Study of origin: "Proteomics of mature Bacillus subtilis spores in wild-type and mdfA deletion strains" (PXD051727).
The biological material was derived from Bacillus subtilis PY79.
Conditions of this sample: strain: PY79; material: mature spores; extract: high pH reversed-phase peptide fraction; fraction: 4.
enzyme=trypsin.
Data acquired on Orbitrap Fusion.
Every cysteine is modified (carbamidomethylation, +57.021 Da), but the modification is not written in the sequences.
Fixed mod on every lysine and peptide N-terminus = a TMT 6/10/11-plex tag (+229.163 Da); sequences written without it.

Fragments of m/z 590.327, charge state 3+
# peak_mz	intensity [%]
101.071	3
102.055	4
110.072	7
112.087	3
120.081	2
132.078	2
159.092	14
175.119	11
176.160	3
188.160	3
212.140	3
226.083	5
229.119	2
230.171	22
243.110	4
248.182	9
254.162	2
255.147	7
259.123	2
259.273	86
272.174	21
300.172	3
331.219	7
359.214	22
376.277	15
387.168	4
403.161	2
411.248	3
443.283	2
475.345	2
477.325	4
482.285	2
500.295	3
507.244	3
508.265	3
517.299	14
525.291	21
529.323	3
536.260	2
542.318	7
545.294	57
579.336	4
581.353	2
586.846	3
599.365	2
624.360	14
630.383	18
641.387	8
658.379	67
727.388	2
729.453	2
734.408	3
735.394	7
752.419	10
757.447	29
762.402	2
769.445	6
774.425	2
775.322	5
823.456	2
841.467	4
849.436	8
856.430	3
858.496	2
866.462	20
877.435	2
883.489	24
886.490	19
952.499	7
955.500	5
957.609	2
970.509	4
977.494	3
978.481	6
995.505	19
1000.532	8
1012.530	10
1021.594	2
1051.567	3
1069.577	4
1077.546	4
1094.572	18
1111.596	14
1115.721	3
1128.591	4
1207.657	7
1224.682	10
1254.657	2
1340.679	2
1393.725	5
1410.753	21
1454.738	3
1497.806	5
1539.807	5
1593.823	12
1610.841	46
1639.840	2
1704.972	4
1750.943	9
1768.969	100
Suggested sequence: EWIVENQVNRPR
Confidence in the match: 99%
Mods: only the fixed ones; Share of listed intensity explained: 65%; Bond coverage: 10 of 11; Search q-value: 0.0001; Organism: Bacillus subtilis
Matched peaks: {"101.071": "imm Q", "102.055": "imm E", "112.087": "imm R-17", "159.092": "imm W", "175.119": "y1", "229.119": "int VE", "230.171": "intact tag", "243.110": "int NQ", "254.162": "y2-18", "255.147": "y2-17", "272.174": "y2", "300.172": "int WI", "331.219": "a1", "359.214": "b1", "411.248": "y3-17", "517.299": "a2", "525.291": "y4-17", "542.318": "y4", "545.294": "b2", "624.360": "y5-17", "630.383": "a3", "641.387": "y5", "658.379": "b3", "729.453": "a4", "752.419": "y6-17", "757.447": "b4", "769.445": "y6", "858.496": "a5", "866.462": "y7-17", "883.489": "y7", "886.490": "b5", "995.505": "y8-17", "1000.532": "b6", "1012.530": "y8", "1094.572": "y9-17", "1111.596": "y9", "1128.591": "b7", "1207.657": "y10-17", "1224.682": "y10", "1410.753": "y11", "1497.806": "b10", "1768.969": "p"}